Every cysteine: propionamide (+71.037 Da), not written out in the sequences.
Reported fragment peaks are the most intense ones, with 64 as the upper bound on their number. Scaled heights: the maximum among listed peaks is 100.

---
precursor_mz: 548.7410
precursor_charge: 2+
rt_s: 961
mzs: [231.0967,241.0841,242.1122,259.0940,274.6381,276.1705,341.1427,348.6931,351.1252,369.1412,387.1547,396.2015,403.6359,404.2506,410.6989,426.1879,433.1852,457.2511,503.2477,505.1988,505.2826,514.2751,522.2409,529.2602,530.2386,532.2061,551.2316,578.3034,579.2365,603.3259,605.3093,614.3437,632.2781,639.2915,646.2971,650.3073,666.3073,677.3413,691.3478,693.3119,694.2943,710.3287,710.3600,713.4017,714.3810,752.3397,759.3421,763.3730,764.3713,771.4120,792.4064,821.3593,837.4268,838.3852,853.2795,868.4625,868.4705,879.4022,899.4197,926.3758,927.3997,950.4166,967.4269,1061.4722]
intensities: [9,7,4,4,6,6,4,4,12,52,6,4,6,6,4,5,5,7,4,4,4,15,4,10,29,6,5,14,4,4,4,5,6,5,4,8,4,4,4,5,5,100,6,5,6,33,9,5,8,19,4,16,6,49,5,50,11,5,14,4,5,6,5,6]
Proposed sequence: EEQYPCTR
ID confidence: 0.90
Modified residues: only the fixed ones
Bond coverage: 4 of 7
From protein: Microfibrillar-associated protein 2 (MFAP2, P55001)
Observed mass: 1095.467 Da
Residues the ladder does not order: Y4-C6, T7-R8
Explained peaks: 231.0967 is a2 | 241.0841 is b2-H2O | 259.0940 is b2 | 276.1705 is y2 | 369.1412 is b3-H2O | 387.1547 is b3 | 410.6989 is y6-H2O^2+ | 433.1852 is y3-NH3 | 529.2602 is y4-H2O | 530.2386 is y4-NH3 | 532.2061 is b4-H2O | 693.3119 is y5-NH3 | 710.3287 is y5 | 821.3593 is y6-NH3 | 838.3852 is y6 | 950.4166 is y7-NH3 | 967.4269 is y7

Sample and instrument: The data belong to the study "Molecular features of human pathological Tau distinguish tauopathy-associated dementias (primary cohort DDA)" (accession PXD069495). The sample comes from Homo sapiens. Conditions of this sample: material: cerebral cortex; clinical group: Alzheimer disease; extract: sarkosyl-insoluble fraction. Cleavage enzyme: trypsin. The instrument in this experiment was timsTOF Pro.